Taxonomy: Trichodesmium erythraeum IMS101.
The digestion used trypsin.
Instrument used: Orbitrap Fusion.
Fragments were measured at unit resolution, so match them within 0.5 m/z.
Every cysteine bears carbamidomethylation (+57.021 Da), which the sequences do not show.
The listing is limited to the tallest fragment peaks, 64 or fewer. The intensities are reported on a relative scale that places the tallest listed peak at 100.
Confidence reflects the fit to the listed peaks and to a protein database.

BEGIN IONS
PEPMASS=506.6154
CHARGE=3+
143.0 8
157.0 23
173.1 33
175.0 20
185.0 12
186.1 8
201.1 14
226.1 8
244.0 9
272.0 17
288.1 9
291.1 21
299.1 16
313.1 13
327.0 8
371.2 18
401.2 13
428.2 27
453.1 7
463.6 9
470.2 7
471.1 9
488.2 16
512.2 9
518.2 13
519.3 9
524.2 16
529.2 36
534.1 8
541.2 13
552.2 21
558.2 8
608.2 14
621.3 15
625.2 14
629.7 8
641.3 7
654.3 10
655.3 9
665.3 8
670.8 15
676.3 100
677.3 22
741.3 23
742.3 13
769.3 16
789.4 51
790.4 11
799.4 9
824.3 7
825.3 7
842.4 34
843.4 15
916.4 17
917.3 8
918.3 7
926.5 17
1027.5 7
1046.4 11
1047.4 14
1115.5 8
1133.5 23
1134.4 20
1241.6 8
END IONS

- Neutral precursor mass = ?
  Mass (neutral) 1516.824 Da, computed as (m/z − 1.00728) × 3.

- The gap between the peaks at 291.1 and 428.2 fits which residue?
  Here the gap is 137.1, a match for histidine (H) with its residue mass of 137.1.

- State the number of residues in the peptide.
  15 amino acid residues.

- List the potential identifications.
  IASLSGFTSLLHSGK
How sure: secure
Alternative assignments: none

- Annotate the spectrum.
  676.3 → b7
529.2 → b6
842.4 → y8
428.2 → y4
741.3 → y7
157.0 → a2
1133.5 → y11
677.3 → b7 isotope
291.1 → y3
1134.4 → y11 isotope
371.2 → y7++
272.0 → b3
524.2 → y5-NH3 or y10++
843.4 → y8 isotope
541.2 → y5
742.3 → y7 isotope
185.0 → b2
1046.4 → y10
654.3 → y6
244.0 → a3
1115.5 → y11-H2O
558.2 → y11-H2O++
824.3 → y8-H2O

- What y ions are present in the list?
  y3, y4, y5, y6, y7, y8, y10 and y11.

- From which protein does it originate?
  33 kDa chaperonin (hslO, Q112R6), residues 198 to 212.

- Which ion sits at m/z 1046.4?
  What appears at m/z 1046.4 is y10, namely the last 10 residues (GFTSLLHSGK), charge 1+.

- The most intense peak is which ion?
  The peak at m/z 676.3 is b7: the first 7 residues (IASLSGF), charge 1+.